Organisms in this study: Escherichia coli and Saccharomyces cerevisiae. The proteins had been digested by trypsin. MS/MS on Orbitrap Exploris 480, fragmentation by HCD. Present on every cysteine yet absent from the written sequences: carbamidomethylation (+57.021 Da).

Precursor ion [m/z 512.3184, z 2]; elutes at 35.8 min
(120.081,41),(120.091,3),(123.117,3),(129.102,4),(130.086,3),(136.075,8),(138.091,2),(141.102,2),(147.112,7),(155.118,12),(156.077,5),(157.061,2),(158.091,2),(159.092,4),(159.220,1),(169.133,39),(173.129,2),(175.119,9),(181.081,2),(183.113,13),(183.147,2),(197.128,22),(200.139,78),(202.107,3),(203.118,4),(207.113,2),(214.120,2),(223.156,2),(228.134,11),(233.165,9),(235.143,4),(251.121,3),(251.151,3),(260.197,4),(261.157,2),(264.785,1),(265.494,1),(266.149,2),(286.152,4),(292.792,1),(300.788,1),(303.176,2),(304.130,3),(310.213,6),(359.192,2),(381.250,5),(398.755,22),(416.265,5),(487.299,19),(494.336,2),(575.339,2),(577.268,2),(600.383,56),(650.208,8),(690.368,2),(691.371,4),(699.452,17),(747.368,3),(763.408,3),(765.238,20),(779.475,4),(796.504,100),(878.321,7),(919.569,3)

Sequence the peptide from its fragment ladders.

A precursor at m/z 512.3184 with charge 2+ means a neutral mass of 1022.622 Da.

y ions read from the C-terminal end; the starting point is water plus a proton (19.018):
y1 175.119: +156.101 = R
y2 303.176: +128.057 = Q
y3 416.265: +113.089 = L/I
y4 487.299: +71.034 = A
y5 600.383: +113.084 = L/I
y6 699.452: +99.069 = V
y7 796.504: +97.052 = P
MH+ minus the last y ion: 227.13 = a gap that may be A + R, or L/I + N, or Q + V (this step gives no order)

Sequence with mass gaps: <227.13>PVLALQR. Each L may be isoleucine.

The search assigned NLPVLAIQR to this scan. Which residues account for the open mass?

- NL: calculated 227.127, observed 227.13
Whole peptide: calculated 1022.624 Da, measured 1022.622.

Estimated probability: 99%
Peak identities: y1 at 175.119, y2 at 303.176, y3 at 416.265, y4 at 487.299, y5 at 600.383, y6 at 699.452, y7 at 796.504, y7++ at 398.755, b2 at 228.134, y1-NH3 at 158.091, y2-NH3 at 286.152, y7-NH3 at 779.475, a2 at 200.139, int PV-CO at 169.133, int PV at 197.128, int LPV at 310.213, int PVLA at 381.250, int PVLAI at 494.336